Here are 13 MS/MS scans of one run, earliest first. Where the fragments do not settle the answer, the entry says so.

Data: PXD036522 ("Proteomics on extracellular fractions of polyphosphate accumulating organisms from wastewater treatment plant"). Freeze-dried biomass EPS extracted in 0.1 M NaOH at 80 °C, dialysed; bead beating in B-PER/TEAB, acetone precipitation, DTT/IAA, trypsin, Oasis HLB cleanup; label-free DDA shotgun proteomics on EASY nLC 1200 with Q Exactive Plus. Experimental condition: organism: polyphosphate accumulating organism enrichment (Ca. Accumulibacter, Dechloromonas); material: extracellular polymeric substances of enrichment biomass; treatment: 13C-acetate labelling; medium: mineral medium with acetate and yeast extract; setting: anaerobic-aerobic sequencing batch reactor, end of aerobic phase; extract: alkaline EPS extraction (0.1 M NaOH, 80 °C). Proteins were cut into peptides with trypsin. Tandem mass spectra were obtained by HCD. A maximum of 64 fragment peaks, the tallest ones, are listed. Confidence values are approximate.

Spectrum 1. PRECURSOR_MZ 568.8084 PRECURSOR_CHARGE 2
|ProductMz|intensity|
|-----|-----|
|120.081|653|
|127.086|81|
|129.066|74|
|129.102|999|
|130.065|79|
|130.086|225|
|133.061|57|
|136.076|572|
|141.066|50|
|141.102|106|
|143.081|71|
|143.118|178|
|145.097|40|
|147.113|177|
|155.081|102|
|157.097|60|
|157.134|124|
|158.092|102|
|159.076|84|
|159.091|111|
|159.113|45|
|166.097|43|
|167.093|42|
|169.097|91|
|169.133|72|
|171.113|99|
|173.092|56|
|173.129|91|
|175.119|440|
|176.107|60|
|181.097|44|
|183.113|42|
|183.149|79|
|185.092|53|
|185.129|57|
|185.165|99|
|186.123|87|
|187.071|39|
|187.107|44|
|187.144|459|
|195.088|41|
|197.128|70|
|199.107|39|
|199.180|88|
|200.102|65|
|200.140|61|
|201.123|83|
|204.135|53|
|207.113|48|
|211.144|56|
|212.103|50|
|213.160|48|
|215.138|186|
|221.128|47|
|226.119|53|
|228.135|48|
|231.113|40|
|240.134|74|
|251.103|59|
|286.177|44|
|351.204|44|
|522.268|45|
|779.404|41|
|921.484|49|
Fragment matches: y(1) 147.113 | y(2) 204.135 | y(3) 351.204 | y(5) 522.268 | y(8) 779.404 | y(10) 921.484 | b(2) 215.138 | b(3) 286.177 | y(1)-H2O 129.102 | y(1)-NH3 130.086 | y(2)-H2O 186.123 | y(2)-NH3 187.107 | b(2)-H2O 197.128 | a(2) 187.144 | internal GIG 228.135 | Imm-F 120.081
Hits:
1. TLAASGIGNFGK as its M+1 isotope (firm)
Calculated mass: 1134.6033 Da; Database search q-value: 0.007; Measured neutral mass: 1135.602 Da (M+1 peak)

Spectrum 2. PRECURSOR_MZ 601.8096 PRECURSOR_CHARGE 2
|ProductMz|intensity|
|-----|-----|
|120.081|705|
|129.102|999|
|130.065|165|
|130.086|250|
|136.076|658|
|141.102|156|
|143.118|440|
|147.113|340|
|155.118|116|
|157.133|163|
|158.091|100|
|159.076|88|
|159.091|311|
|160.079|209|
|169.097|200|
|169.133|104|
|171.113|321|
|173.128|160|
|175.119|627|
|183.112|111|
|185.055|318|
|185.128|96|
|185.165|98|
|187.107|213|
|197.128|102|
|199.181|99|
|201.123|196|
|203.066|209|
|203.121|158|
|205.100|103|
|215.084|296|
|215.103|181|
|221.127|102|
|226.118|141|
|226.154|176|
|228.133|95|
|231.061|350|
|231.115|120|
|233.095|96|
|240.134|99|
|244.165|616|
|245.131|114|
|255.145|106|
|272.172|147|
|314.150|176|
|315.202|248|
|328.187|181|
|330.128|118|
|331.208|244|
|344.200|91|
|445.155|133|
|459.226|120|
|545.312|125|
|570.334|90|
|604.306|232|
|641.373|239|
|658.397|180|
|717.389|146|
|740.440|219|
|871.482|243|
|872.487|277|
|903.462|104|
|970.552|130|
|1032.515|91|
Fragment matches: y(1) 147.113 | y(2) 244.165 | y(3) 315.202 | y(5) 545.312 | y(6) 658.397 | y(8) 872.487 | b(2) 231.061 | b(3) 330.128 | b(4) 445.155 | y(1)-H2O 129.102 | y(1)-NH3 130.086 | y(2)-H2O 226.154 | y(6)-NH3 641.373 | y(7)-NH3 740.440 | a(2) 203.066 | internal DVI 328.187 | internal VIM 344.200 | internal DVIM 459.226
Hits:
1. DDVDVIMVAPK as its M+1 isotope (firm)
Calculated mass: 1200.6060 Da; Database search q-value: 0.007; Measured neutral mass: 1201.605 Da (M+1 peak)

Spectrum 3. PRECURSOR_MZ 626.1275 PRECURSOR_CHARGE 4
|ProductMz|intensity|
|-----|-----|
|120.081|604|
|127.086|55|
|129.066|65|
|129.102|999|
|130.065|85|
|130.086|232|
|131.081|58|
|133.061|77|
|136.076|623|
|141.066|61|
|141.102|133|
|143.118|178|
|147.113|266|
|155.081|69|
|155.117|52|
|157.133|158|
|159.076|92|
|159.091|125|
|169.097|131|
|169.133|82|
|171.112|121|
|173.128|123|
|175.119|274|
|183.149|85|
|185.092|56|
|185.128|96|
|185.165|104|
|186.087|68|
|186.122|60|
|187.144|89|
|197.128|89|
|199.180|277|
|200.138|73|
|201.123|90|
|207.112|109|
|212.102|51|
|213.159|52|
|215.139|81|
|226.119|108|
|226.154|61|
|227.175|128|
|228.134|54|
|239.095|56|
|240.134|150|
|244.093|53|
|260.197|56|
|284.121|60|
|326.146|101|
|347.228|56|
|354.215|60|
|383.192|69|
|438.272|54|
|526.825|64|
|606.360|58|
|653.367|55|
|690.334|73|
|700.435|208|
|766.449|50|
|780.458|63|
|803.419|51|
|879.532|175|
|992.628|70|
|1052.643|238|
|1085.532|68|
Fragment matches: y(1) 147.113 | y(2) 260.197 | y(3) 347.228 | y(6) 700.435 | y(10) 1052.643 | y(10)++ 526.825 | b(2) 227.175 | b(8) 780.458 | b(9) 879.532 | y(1)-H2O 129.102 | y(1)-NH3 130.086 | a(2) 199.180 | internal GGA 186.087 | internal IGG 228.134 | internal PAA 240.134 | internal PQK 354.215 | internal PDAV 383.192
Hits:
1. ILAAKPDAVLIGGAGTPAALPQKSLK as its M+1 isotope (good)
Calculated mass: 2499.4788 Da; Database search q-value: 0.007; Measured neutral mass: 2500.481 Da (M+1 peak)

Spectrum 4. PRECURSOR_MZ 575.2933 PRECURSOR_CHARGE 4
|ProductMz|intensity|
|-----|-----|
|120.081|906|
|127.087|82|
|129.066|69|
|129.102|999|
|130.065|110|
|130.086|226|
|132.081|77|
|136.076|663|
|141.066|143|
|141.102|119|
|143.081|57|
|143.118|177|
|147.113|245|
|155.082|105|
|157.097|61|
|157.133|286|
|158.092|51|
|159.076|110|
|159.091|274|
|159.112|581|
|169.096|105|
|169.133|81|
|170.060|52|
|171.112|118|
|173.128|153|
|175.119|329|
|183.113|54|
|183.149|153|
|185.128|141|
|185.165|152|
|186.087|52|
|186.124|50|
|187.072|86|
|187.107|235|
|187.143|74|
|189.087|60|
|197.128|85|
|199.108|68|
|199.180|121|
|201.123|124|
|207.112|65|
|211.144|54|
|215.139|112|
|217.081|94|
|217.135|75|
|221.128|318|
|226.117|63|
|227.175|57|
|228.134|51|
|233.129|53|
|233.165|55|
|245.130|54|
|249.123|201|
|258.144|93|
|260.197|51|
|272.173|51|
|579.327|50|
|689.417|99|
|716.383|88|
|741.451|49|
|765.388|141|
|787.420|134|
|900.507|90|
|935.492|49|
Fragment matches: y(1) 147.113 | y(4) 579.327 | y(6) 765.388 | y(8) 935.492 | b(2) 187.107 | b(3) 258.144 | y(1)-H2O 129.102 | y(1)-NH3 130.086 | b(2)-H2O 169.096 | a(2) 159.112 | Imm-F 120.081 | Imm-Y 136.076
Hits:
1. SVAIVDDRSAYGQGLADEFRK as its M+1 isotope (good)
Calculated mass: 2296.1448 Da; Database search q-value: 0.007; Measured neutral mass: 2297.144 Da (M+1 peak)

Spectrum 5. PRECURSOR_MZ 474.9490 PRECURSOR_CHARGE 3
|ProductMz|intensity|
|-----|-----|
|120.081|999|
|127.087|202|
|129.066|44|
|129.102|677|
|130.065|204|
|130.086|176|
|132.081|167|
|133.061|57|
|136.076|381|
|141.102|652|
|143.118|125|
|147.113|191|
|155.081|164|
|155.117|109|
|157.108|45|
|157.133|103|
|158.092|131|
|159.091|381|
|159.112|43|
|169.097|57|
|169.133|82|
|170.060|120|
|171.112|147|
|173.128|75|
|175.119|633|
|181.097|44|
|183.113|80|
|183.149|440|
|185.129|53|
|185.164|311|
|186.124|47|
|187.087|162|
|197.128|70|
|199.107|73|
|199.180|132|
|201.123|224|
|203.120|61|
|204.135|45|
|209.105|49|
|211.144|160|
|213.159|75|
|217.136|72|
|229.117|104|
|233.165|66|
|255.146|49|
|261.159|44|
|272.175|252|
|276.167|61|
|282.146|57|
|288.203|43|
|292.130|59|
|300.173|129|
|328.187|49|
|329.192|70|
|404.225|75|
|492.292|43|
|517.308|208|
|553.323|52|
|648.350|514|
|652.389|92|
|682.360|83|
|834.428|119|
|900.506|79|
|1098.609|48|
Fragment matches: y(5) 553.323 | y(6) 652.389 | y(8) 900.506 | y(10) 1098.609 | b(2) 211.144 | y(2)-H2O 171.112 | a(2) 183.149 | Imm-F 120.081
Hits:
1. LPIPTTFVARHLG as its M+1 isotope (fair)
Measured neutral mass: 1421.825 Da (M+1 peak)

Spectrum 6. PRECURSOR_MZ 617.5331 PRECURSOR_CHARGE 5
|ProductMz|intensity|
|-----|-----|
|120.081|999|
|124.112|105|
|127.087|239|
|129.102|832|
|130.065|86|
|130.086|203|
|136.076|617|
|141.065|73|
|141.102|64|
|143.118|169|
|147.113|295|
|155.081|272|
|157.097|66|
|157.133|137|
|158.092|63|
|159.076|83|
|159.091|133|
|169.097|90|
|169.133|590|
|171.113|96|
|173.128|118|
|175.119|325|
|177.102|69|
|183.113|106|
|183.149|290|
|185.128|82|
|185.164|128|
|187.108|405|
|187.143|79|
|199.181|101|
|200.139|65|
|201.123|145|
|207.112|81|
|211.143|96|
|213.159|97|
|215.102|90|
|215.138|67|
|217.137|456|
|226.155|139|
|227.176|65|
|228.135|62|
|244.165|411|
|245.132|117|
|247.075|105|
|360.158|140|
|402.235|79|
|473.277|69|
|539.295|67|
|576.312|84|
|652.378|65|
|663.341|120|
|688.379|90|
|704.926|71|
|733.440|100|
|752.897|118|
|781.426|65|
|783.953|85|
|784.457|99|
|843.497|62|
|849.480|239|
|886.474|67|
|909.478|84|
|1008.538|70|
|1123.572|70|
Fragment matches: y(1) 147.113 | y(2) 244.165 | y(4) 402.235 | y(5) 473.277 | y(13)++ 688.379 | y(14)++ 752.897 | y(17)++ 886.474 | b(2) 245.132 | b(3) 360.158 | y(1)-H2O 129.102 | y(1)-NH3 130.086 | y(2)-H2O 226.155 | y(5)-H2O++ 228.135 | a(2) 217.137
Hits:
1. IMDVLGRPIDEAGPIEGNEVRPIHASAPK as its M+2 isotope (good)
Calculated mass: 3080.6077 Da; Measured neutral mass: 3082.629 Da (M+2 peak)

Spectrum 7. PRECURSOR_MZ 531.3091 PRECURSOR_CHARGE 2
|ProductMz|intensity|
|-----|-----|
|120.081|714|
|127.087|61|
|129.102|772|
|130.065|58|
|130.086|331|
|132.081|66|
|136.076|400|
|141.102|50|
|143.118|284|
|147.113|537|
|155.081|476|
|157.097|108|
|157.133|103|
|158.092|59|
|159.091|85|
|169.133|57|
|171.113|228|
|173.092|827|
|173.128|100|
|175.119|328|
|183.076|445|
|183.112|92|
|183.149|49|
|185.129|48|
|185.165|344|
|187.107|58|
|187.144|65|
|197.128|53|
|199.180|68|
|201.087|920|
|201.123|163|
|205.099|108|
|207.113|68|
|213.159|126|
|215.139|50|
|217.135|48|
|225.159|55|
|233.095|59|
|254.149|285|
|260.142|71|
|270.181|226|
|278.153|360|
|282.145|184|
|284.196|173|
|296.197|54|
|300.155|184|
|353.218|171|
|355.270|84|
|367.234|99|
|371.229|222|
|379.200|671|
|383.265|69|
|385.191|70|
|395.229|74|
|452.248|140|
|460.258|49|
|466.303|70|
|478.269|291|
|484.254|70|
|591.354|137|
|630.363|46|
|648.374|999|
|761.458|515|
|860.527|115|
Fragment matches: y(1) 147.113 | y(2) 278.153 | y(3) 379.200 | y(4) 478.269 | y(5) 591.354 | y(6) 648.374 | y(7) 761.458 | y(8) 860.527 | b(2) 201.087 | b(3) 300.155 | y(1)-H2O 129.102 | y(1)-NH3 130.086 | y(2)-H2O 260.142 | y(4)-H2O 460.258 | y(6)-H2O 630.363 | b(2)-H2O 183.076 | b(3)-H2O 282.145 | b(4)-H2O 395.229 | b(5)-H2O 452.248 | a(2) 173.092 | internal AV-CO 143.118 | internal AV 171.113 | internal VT-CO 173.128 | internal VT-H2O 183.112 | internal VL-CO 185.165 | internal VT 201.123 | internal TM-CO 205.099 | internal VL 213.159 | internal TM 233.095 | internal VLG 270.181 | internal AVL 284.196 | internal GLVT 371.229 | internal VLGL 383.265
Hits:
1. EAVLGLVTMK as its M+1 isotope (firm)
Calculated mass: 1059.5998 Da; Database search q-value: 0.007; Measured neutral mass: 1060.604 Da (M+1 peak)

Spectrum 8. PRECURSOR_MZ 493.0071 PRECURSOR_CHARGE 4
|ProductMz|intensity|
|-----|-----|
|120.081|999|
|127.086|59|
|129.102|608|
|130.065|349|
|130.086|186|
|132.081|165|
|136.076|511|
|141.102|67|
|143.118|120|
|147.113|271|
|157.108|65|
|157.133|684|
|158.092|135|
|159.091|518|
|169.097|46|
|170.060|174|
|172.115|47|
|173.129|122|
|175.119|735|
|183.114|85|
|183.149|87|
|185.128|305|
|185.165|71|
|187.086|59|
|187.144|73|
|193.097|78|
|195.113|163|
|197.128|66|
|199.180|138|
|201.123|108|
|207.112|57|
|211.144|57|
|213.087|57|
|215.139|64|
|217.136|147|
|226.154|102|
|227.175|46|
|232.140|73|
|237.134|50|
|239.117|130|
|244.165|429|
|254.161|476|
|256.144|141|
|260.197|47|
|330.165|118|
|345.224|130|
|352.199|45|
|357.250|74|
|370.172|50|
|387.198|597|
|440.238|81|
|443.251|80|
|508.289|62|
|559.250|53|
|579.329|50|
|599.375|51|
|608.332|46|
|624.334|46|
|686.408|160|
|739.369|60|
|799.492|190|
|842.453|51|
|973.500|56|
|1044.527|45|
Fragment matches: y(1) 175.119 | y(3) 387.198 | y(5) 559.250 | b(2) 254.161 | b(3) 440.238 | b(5) 608.332 | b(6) 739.369 | y(1)-H2O 157.108 | y(1)-NH3 158.092 | y(3)-NH3 370.172 | b(2)-NH3 237.134 | Imm-W 159.091
Hits:
1. RPWPAMIRTIWGDPDR as its M+2 isotope (good)
Calculated mass: 1965.9996 Da; Measured neutral mass: 1967.999 Da (M+2 peak)

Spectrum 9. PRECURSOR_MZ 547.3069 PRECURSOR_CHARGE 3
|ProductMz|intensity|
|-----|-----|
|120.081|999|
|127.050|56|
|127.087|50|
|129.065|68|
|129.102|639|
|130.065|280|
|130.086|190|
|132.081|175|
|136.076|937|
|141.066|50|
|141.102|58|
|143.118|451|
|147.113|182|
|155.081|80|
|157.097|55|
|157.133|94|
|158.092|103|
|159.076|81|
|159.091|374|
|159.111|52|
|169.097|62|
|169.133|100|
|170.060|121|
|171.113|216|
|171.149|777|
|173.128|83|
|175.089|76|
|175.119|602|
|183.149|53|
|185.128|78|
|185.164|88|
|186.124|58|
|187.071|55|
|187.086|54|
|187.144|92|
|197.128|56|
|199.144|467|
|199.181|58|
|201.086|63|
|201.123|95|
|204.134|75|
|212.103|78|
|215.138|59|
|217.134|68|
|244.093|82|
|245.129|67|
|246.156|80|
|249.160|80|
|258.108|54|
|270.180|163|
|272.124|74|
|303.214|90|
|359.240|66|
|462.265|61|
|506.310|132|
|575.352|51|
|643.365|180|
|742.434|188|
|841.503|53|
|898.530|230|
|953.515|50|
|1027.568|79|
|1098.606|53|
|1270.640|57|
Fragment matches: y(1) 175.119 | y(2) 246.156 | y(3) 359.240 | y(4) 506.310 | y(5) 643.365 | y(6) 742.434 | y(7) 841.503 | y(8) 898.530 | y(9) 1027.568 | y(10) 1098.606 | y(12) 1270.640 | b(2) 199.144 | b(3) 270.180 | y(1)-NH3 158.092 | a(2) 171.149 | internal VG-CO 129.102 | internal VA-CO 143.118 | internal VG 157.097 | internal LA-CO 157.133 | internal DA-CO 159.076 | internal VA 171.113 | internal LA 185.128 | internal DA 187.071 | internal AE 201.086 | internal GDA 244.093 | internal AEG 258.108 | internal VGD 272.124 | Imm-F 120.081
Hits:
1. VVAVGDAEGVVHFLAR as its M+1 isotope (firm)
Calculated mass: 1637.8889 Da; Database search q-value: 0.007; Measured neutral mass: 1638.899 Da (M+1 peak)

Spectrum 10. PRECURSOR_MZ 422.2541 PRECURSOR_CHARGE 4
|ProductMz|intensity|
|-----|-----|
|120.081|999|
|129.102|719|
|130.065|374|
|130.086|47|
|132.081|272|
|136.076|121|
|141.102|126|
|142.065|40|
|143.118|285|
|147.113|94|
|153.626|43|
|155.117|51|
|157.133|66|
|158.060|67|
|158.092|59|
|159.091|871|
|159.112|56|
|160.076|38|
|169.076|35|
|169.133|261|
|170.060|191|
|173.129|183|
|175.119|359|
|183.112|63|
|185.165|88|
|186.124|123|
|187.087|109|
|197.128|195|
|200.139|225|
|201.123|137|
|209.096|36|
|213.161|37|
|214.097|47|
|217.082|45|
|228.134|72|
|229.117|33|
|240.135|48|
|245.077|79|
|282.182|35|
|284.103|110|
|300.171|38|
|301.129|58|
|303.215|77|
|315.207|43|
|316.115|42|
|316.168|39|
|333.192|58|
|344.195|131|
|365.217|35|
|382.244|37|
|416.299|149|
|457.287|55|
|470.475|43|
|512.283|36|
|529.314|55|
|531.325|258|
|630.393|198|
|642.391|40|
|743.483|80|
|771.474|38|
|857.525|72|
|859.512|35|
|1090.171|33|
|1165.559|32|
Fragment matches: y(1) 175.119 | y(2) 303.215 | y(3) 416.299 | y(4) 531.325 | y(5) 630.393 | y(6) 743.483 | y(7) 857.525 | b(2) 186.124 | b(4) 382.244 | b(5) 529.314 | b(6) 642.391 | y(1)-NH3 158.092 | y(3)-NH3++ 200.139 | b(4)-NH3 365.217 | b(4)-NH3++ 183.112 | b(5)-NH3 512.283 | internal PV-CO 169.133 | internal LV-CO 185.165 | internal PV 197.128 | internal DL-CO 201.123 | internal LV 213.161 | internal NL 228.134 | internal DL 229.117 | internal LW 300.171 | internal WN 301.129 | internal PVF 344.195 | Imm-F 120.081 | Imm-W 159.091
Hits:
1. GKPVFLWNLVDLKR as its M+1 isotope (firm)
Calculated mass: 1683.9824 Da; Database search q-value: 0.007; Measured neutral mass: 1684.987 Da (M+1 peak)

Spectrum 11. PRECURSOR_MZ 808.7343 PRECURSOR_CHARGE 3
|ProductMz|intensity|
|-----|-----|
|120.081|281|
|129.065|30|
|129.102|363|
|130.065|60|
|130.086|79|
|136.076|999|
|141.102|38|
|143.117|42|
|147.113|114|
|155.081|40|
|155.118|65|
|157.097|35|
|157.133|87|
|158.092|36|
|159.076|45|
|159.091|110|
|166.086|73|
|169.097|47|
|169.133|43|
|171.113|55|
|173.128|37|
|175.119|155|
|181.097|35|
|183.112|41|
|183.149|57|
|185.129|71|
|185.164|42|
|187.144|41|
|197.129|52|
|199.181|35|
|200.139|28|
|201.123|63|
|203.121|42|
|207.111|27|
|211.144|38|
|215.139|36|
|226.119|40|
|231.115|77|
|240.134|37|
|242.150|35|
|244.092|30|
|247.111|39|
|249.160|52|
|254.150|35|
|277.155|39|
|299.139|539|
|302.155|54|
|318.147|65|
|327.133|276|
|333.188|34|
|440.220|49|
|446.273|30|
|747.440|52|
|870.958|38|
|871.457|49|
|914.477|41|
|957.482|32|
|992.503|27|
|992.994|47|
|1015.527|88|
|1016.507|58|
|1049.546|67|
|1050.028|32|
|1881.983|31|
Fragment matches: y(1) 175.119 | y(3) 333.188 | y(4) 446.273 | y(8) 914.477 | y(9) 1015.527 | y(16)++ 871.457 | y(18)++ 957.482 | y(19)++ 992.994 | y(20)++ 1049.546 | b(2) 327.133 | b(3) 440.220 | y(1)-NH3 158.092 | a(2) 299.139 | internal AG 129.065 | internal LA-CO 157.133 | internal TG 159.076 | internal LA 185.129 | internal TI-CO 187.144 | internal TI-H2O 197.129 | internal TI 215.139 | internal LAG 242.150 | internal AGD 244.092 | internal YL-CO 249.160 | internal YL 277.155 | Imm-F 120.081 | Imm-Y 136.076
Hits:
1. YYLAGDGAIRDVN[Deamidated]TGYFTITGR (fair)
Measured neutral mass: 2423.181 Da

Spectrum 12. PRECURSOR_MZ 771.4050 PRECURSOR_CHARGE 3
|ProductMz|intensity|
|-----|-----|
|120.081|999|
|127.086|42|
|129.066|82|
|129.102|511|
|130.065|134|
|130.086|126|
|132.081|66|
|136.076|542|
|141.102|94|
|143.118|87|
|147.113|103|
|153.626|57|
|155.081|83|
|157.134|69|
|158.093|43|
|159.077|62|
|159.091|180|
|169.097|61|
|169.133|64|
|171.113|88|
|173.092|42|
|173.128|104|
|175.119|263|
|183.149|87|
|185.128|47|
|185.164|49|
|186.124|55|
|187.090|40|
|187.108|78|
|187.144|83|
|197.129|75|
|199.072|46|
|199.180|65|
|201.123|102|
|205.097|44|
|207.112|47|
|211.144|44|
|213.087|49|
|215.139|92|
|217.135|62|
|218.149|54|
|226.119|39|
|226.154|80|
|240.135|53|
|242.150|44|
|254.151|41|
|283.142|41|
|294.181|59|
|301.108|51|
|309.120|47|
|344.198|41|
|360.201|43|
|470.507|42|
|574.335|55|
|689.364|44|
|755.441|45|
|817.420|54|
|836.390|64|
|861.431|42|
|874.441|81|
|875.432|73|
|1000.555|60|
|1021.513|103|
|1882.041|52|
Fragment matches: y(1) 175.119 | y(3) 360.201 | y(5) 574.335 | y(6) 689.364 | y(8) 817.420 | y(9) 874.441 | y(10) 1021.513 | b(2) 215.139 | y(1)-NH3 158.093 | b(2)-H2O 197.129 | a(2) 187.144 | Imm-F 120.081
Hits:
1. LTSSFPKSLDTIFGGADTLANR as its M+1 isotope (good)
Calculated mass: 2310.1856 Da; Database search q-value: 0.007; Measured neutral mass: 2311.193 Da (M+1 peak)

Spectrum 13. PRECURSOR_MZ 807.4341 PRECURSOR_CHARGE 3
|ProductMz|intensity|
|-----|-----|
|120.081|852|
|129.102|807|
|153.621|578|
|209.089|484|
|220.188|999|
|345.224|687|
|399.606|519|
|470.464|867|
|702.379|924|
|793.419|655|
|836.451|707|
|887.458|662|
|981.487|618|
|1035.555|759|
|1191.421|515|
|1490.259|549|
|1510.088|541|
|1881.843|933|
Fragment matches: y(3) 345.224 | y(6) 702.379 | y(8) 887.458 | b(7) 793.419 | b(9) 1035.555
Hits:
1. DQIHSLVIELDGVLNALEDVAR as its M+1 isotope (tentative)
Measured neutral mass: 2419.280 Da (M+1 peak)